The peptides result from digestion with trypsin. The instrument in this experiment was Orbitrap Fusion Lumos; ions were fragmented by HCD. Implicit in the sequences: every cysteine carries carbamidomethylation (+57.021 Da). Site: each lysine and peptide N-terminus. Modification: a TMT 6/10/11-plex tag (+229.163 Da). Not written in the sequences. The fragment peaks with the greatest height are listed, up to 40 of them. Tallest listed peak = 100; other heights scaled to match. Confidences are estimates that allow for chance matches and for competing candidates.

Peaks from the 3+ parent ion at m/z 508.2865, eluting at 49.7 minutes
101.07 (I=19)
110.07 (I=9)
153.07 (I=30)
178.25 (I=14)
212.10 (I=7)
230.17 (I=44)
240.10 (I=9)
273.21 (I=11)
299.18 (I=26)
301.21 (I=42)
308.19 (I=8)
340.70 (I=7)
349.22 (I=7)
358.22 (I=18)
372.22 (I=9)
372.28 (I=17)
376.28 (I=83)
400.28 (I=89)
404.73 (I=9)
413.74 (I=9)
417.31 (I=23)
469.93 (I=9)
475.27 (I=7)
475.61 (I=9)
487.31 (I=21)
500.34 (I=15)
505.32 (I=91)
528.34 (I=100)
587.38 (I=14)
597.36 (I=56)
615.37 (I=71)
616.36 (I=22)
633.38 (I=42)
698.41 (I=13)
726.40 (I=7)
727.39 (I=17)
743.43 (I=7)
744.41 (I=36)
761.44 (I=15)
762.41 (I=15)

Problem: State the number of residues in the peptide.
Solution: 9 amino acid residues.

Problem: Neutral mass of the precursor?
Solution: By the relation M = (m/z − 1.00728) × 3, M is 1521.838 Da.

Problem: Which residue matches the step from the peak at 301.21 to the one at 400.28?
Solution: It works out to 99.07, which fits valine (V) (residue mass 99.07).

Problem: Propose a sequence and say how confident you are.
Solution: AVQSM[Oxidation]QQEK (99%)

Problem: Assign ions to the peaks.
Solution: Imm-Q (101.07) | intact tag (230.17) | a1+ (273.21) | b1+ (301.21) | y3-H2O++ (308.19) | y4-H2O++ (372.22) | a2+ (372.28) | y1+ (376.28) | b2+ (400.28) | y2-H2O+ (487.31) | a3+ (500.34) | y2+ (505.32) | b3+ (528.34) | a4+ (587.38) | b4-H2O+ (597.36) | b4+ (615.37) | y3-NH3+ (616.36) | y3+ (633.38) | b5-CH4SO+ (698.41) | y4-H2O+ (743.43) | y4-NH3+ (744.41) | y4+ (761.44) | b5+ (762.41)

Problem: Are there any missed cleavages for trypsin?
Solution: Zero.

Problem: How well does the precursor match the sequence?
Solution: The mass error is +9.8 ppm, as the calculated m/z is 508.2815.

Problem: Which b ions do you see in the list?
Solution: b1, b2, b3, b4 and b5.

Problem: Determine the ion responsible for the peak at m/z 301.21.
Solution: The ion observed at m/z 301.21 is b1+. It represents the first residue (A), charge 1+.